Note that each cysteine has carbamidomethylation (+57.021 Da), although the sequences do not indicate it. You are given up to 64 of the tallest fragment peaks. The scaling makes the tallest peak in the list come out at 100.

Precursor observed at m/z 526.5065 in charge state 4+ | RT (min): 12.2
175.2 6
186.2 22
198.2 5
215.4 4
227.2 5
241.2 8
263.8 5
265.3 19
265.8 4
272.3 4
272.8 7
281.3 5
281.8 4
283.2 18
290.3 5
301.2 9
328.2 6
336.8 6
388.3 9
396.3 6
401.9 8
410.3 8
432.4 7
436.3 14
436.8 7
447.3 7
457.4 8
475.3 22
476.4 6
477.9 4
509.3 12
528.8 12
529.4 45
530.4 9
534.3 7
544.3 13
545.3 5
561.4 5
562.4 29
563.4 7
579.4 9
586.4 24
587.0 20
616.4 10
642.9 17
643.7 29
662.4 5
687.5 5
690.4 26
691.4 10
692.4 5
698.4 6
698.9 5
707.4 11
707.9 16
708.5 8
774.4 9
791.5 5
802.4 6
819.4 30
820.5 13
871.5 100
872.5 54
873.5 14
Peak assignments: {"y8": 871.5, "y8 isotope": 872.5, "y4": 529.4, "b8": 819.4, "b6": 562.4, "b7": 690.4, "y11(2+)": 586.4, "b5": 475.3, "y4(2+)": 265.3, "y12(2+)": 642.9, "y8(2+)": 436.3, "b8 isotope": 820.5, "y10(2+)": 528.8, "y13(2+)": 707.4, "y5": 616.4, "b7 isotope": 691.4, "b4": 388.3, "y7": 774.4, "y4 isotope": 530.4, "b5-H2O": 457.4, "b8(2+)": 410.3, "a5": 447.3, "b6 isotope": 563.4, "y3": 432.4, "a6": 534.3, "b5 isotope": 476.4, "y1": 175.2, "b8-NH3": 802.4, "b2-NH3": 227.2, "y6": 687.5, "a7": 662.4, "a8": 791.5, "b6(2+)": 281.8}
Possible identities: {"SRSGSSQELDGKPSASPQER": "99%"}
Monoisotopic mass: 2101.9988 Da; Precursor mass error: -0.9 ppm; Intensity explained: 66%; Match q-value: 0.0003

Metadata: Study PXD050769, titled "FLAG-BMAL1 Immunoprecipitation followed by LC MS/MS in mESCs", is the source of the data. Organism of origin: Mus musculus. The sample: strain: embryonic stem cells; material: nuclear extract; genotype: FLAG-BMAL1 expressing; treatment: anti-FLAG immunoprecipitation; extract: anti-FLAG pull-down, on-bead tryptic digest. The proteins underwent trypsin digestion. Spectra were recorded on LTQ Orbitrap using HCD fragmentation. Fragment m/z values are accurate only to about 0.5.